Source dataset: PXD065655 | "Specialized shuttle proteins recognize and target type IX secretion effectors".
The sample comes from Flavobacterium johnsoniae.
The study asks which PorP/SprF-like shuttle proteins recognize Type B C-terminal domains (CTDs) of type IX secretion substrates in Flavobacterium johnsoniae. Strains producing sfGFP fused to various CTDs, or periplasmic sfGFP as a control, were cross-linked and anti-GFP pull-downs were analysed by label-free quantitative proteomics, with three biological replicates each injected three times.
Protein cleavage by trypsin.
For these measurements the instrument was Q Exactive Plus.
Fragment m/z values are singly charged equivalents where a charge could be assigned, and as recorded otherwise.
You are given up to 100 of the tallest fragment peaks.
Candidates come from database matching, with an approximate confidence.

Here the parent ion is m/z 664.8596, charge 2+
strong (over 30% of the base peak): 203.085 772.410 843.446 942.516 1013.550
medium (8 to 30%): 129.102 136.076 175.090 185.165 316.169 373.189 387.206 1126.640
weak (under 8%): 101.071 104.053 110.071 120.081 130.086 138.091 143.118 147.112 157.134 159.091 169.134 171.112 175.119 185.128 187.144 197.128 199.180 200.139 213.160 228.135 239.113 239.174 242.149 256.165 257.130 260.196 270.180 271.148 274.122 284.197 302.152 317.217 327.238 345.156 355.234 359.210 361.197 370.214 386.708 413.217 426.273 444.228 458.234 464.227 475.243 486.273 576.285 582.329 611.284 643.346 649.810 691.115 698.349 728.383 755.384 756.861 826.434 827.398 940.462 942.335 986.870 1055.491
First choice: MAIAVAPVTNWR
Certainty: almost certain
Modifications: none; Matched intensity: 75%; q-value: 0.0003; Order not shown by the fragments: M1-A2, P7-V8
Identified fragments: 104.053 [immonium M] | 143.118 [internal-AV-CO] | 157.134 [internal-AI-CO] | 159.091 [immonium W] | 169.134 [internal-PV-CO] | 171.112 [internal-AV] | 175.090 [a2] | 175.119 [y1] | 185.128 [internal-AI] | 197.128 [internal-PV] | 203.085 [b2] | 242.149 [internal-AVA] | 256.165 [internal-AIA] | 284.197 [internal-IAV] | 316.169 [b3] | 355.234 [internal-AIAV] | 359.210 [a4] | 361.197 [y2] | 386.708 [y6++] | 387.206 [b4] | 413.217 [y7-H2O++] | 475.243 [y3] | 486.273 [b5] | 576.285 [y4] | 755.384 [y6-NH3] | 772.410 [y6] | 843.446 [y7] | 942.516 [y8] | 1013.550 [y9] | 1126.640 [y10]